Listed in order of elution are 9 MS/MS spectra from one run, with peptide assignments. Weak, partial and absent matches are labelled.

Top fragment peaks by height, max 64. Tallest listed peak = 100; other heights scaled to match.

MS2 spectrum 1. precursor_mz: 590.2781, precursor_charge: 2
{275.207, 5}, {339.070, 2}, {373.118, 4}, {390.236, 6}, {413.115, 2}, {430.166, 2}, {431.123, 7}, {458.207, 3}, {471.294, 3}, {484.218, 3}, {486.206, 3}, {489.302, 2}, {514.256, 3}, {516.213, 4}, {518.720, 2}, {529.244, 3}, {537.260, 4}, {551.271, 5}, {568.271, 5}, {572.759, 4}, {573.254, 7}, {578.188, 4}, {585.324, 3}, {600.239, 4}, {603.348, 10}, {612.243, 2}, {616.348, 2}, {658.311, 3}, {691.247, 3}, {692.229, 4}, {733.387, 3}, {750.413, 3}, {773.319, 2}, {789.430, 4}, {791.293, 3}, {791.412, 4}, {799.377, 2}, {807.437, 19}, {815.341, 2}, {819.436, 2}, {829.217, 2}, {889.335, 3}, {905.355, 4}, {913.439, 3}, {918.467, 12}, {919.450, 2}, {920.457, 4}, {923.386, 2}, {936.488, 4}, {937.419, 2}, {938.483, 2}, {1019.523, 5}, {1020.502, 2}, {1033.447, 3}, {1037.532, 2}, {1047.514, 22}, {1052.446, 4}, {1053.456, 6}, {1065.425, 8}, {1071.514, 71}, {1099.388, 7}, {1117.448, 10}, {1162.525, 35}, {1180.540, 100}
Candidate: C[Carbamidomethyl]T[Dehydrated]EGFNVDKK
Confidence in the match: 90%
Other possibilities: nothing close
Formula: C50H78N14O17S | Matched intensity: 20% | Bonds covered: 9 of 9 | Species: Homo sapiens
Annotation: y7 at 807.437; y8-H2O at 918.467; y5 at 603.348; y3 at 390.236; y2 at 275.207; y9 at 1019.523; b3 at 373.118; b8 at 905.355; y8 at 936.488; y7-H2O at 789.430; y4-H2O at 471.294; y6 at 750.413; y6-NH3 at 733.387; y5-H2O at 585.324; b9 at 1033.447; b6 at 691.247; y8-NH3 at 919.450; y4 at 489.302

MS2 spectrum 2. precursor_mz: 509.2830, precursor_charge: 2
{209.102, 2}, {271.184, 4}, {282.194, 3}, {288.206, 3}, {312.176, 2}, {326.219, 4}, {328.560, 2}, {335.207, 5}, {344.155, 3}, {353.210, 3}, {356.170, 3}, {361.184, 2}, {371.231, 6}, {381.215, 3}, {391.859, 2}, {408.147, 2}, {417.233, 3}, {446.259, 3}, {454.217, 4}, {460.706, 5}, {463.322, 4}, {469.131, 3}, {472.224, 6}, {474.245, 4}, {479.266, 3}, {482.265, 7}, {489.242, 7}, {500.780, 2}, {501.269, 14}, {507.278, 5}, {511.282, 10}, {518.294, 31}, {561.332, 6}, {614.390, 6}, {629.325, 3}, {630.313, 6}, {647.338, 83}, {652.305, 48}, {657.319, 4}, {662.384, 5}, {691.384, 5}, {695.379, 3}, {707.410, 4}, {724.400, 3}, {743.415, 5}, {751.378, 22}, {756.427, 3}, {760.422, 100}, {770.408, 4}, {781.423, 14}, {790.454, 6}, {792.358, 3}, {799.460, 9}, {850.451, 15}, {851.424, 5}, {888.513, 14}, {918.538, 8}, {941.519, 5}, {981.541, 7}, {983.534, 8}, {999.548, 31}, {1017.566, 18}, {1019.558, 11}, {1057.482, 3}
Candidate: EKIETELR
Confidence in the match: 85%
Other possibilities: nothing close
Formula: C43H76N12O16 | Matched intensity: 46% | Bonds covered: 5 of 7
Annotation: y6 at 760.422; y5 at 647.338; y4 at 518.294; precursor at 1017.566; y7 at 888.513; y4-NH3 at 501.269; b4-H2O at 482.265; y5-NH3 at 630.313; b3 at 371.231; y5-H2O at 629.325; y2 at 288.206

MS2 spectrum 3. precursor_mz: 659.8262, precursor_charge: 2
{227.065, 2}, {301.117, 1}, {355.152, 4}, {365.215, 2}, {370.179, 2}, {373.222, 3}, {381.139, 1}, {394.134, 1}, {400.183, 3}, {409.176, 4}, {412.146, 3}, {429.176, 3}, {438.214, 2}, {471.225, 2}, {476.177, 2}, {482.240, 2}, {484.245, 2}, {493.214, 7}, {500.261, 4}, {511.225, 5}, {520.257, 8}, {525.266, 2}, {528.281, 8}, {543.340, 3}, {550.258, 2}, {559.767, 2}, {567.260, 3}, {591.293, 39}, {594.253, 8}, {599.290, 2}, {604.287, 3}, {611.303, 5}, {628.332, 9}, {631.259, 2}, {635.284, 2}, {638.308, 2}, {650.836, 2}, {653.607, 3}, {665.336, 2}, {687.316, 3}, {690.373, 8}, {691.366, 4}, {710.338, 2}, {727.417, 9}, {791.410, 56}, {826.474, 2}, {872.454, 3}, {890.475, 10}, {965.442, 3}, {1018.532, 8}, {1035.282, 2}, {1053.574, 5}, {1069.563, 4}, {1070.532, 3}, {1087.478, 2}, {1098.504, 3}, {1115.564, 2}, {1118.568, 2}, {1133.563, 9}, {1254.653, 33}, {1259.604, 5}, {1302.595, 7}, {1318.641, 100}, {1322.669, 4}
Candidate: GQDQVTVAM[Oxidation]TPR
Confidence in the match: 98%
Other possibilities: nothing close
Formula: C53H91N17O20S | Matched intensity: 60% | Bonds covered: 8 of 11 | Species: Homo sapiens
Annotation: precursor at 1318.641; y7 at 791.410; y5 at 591.293; y8 at 890.475; y10 at 1133.563; y7-CH4SO at 727.417; y6 at 690.373; y9 at 1018.532; y4 at 520.257; y10-CH4SO at 1069.563; y3 at 373.222; y8-H2O at 872.454; b4-NH3 at 412.146; b4 at 429.176; internal-QDQV at 471.225; y10-H2O at 1115.564; b7-H2O at 710.338; b3 at 301.117

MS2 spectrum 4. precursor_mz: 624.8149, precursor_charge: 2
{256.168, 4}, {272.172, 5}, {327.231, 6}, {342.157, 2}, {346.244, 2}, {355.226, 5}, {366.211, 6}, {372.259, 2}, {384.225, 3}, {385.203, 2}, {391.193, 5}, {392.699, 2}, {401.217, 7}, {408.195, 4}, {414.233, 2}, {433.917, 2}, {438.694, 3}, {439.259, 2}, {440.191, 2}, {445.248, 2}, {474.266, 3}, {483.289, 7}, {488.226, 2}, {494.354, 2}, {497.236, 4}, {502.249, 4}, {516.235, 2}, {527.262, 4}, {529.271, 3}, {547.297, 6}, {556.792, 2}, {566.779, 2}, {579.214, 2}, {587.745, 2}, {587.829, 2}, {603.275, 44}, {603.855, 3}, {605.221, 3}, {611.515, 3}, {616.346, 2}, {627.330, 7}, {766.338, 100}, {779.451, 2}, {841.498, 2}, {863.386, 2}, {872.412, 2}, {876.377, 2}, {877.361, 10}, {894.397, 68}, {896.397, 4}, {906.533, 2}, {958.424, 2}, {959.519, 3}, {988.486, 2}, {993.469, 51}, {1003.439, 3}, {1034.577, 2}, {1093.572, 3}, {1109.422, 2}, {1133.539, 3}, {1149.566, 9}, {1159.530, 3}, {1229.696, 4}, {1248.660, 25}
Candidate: unidentified

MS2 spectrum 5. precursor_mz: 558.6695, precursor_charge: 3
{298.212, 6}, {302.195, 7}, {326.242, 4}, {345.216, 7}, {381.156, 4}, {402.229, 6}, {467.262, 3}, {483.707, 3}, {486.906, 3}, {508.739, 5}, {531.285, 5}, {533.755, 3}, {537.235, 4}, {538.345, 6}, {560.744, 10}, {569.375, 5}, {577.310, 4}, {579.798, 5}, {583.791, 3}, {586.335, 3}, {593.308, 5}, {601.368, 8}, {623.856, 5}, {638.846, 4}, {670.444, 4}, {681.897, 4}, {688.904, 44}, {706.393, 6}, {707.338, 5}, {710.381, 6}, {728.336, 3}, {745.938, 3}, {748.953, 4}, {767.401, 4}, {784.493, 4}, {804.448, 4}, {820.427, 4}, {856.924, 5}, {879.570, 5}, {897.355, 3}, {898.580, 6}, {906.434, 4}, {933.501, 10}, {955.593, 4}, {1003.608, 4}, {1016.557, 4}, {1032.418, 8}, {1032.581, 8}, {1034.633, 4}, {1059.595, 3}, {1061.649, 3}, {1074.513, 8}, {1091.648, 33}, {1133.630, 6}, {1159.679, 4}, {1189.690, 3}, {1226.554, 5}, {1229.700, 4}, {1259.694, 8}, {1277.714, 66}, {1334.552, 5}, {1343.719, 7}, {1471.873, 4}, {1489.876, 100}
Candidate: ALLVGEH[Carbamidomethyl]LNIIVTPK
Confidence in the match: 55%
Other possibilities: ALLVGE[Carbamidomethyl]HLNIIVTPK - 15%
Positional isomers that this scan does not fully resolve.
Annotation under the best match: y13 at 1489.876; y11 at 1277.714; y12 2+ at 688.904; y9 at 1091.648; y11-H2O at 1259.694; y3 at 345.216; b3 at 298.212; y8-H2O at 879.570; y7 at 784.493; y6 at 670.444; y13-H2O at 1471.873; internal-LLV at 326.242

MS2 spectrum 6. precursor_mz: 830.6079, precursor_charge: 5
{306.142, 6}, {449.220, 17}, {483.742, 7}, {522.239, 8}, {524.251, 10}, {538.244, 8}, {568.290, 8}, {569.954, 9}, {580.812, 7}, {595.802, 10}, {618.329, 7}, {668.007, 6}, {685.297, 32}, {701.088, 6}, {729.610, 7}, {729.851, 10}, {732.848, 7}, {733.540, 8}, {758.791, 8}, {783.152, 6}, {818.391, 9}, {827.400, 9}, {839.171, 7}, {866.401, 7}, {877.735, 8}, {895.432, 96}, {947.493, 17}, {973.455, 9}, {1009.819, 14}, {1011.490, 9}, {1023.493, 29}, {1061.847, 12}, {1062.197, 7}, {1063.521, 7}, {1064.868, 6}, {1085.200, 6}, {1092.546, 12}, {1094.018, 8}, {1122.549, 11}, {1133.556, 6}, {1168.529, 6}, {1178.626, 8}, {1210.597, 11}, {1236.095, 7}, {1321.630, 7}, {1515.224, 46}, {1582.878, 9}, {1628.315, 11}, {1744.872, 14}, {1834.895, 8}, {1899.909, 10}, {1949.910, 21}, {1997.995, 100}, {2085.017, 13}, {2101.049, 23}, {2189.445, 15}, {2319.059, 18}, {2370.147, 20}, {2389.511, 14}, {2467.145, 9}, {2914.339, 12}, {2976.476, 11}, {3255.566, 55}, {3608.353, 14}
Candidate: LRGEQMASYFGHSVAVTDVN[Deamidated]GDGRHDLLVGAPLYMESR
Confidence in the match: 30%
Other possibilities: LRGEQMASYFGHSVAVTDVNGDGRHDLLVGAPLYMESR via the M+1 peak - 10%
Annotation under the best match: y7 at 895.432; y5 at 685.297; y9 at 1023.493; y19 at 2101.049; b18 at 1949.910; b22-NH3 at 2319.059; b28 3+ at 1009.819; b30 3+ at 1061.847; b27 at 2914.339; y10 at 1122.549; b17 at 1834.895; y4 at 522.239; y8 2+ at 483.742; b13 2+ at 732.848; y11 2+ at 618.329; b22 2+ at 1168.529

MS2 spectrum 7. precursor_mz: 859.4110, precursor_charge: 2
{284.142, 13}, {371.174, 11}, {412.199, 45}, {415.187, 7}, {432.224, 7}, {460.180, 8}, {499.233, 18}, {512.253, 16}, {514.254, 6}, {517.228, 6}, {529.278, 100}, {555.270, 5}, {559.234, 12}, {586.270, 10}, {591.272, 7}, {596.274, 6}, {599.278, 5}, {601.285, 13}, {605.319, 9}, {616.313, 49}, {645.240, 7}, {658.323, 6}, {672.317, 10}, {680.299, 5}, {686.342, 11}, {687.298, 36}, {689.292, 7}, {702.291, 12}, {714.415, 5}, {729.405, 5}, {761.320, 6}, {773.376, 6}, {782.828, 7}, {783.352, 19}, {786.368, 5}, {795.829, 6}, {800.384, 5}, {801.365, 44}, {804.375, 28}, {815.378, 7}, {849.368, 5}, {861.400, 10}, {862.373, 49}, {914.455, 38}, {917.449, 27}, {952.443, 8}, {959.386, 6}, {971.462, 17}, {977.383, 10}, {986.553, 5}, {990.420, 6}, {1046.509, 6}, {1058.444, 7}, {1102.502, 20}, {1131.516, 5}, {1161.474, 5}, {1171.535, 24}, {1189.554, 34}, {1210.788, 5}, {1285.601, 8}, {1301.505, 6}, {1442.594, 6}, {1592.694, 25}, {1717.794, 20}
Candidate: IVEGSDAEIGMSPWQV
Confidence in the match: 99%
Other possibilities: nothing close
Formula: C75H116N18O26S | Matched intensity: 58% | Bonds covered: 8 of 15 | Species: Homo sapiens
Annotation: y4 at 529.278; y5 at 616.313; internal-PWQ at 412.199; b8 at 801.365; b9 at 914.455; b12 at 1189.554; y7 at 804.375; y8 at 917.449; b12-H2O at 1171.535; b11 at 1102.502; b8-H2O at 783.352; internal-SPWQ at 499.233; b10 at 971.462; y4-NH3 at 512.253; b6 at 601.285; internal-PW at 284.142; internal-SPW at 371.174; b7 at 672.317; y3 at 432.224; y9 at 1046.509; y5-NH3 at 599.278; y7-H2O at 786.368

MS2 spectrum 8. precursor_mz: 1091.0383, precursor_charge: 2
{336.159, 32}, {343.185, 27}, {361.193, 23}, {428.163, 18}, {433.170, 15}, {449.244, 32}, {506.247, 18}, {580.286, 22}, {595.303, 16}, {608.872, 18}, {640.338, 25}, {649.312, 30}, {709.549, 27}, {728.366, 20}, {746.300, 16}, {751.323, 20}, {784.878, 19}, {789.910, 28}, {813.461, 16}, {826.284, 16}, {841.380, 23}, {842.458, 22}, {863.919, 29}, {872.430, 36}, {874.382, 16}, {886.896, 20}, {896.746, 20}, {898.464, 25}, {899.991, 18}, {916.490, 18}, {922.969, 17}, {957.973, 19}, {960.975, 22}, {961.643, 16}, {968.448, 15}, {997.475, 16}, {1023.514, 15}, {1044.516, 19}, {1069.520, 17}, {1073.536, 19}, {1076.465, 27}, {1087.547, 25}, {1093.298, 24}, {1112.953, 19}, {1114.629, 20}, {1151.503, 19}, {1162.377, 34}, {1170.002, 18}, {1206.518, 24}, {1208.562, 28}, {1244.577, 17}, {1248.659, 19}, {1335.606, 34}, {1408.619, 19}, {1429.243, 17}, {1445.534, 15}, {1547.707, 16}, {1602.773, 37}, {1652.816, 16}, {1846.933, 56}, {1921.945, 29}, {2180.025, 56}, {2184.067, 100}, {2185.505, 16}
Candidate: SFAAGIQALGGTNINDAMLM[Oxidation]AV
Confidence in the match: 60%
Other possibilities: nothing close
Annotation: y4 at 449.244; y3 at 336.159; y11 at 1208.562; y5 at 580.286; b10 at 916.490

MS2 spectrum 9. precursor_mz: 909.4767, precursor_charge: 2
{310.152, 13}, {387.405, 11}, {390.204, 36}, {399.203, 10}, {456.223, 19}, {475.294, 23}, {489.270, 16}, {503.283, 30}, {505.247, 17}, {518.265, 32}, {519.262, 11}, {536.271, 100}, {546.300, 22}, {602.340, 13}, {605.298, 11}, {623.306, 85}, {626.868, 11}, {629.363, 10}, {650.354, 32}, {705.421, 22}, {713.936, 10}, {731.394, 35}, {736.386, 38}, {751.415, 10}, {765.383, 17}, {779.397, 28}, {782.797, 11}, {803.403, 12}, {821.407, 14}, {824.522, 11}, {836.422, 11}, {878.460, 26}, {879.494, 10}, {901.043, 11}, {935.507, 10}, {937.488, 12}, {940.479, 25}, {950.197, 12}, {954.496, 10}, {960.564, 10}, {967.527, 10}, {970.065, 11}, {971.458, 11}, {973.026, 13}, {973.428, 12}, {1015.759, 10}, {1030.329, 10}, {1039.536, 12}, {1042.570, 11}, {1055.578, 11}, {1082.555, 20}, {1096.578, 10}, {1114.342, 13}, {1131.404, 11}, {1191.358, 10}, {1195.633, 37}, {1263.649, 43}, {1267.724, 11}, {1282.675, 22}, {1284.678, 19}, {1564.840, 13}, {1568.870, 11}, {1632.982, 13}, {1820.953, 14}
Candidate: IFELFEVGFLSPATFT
Confidence in the match: 99%
Other possibilities: nothing close
Formula: C90H128N16O24 | Matched intensity: 48% | Bonds covered: 8 of 15 | Species: Homo sapiens
Annotation: y5 at 536.271; y6 at 623.306; y7 at 736.386; b10 at 1195.633; b3 at 390.204; b5 at 650.354; y5-H2O at 518.265; b4 at 503.283; b6 at 779.397; b7 at 878.460; y9 at 940.479; a4 at 475.294; b11 at 1282.675; b9 at 1082.555; internal-LFEV at 489.270; y10 at 1039.536; y6-H2O at 605.298

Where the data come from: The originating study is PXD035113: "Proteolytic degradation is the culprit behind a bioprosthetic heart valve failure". The sample is from Homo sapiens. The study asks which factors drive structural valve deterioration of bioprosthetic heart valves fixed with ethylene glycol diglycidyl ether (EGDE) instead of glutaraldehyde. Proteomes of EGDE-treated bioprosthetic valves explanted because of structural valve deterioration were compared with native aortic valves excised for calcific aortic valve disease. The proteins underwent trypsin digestion. Acquired on maXis.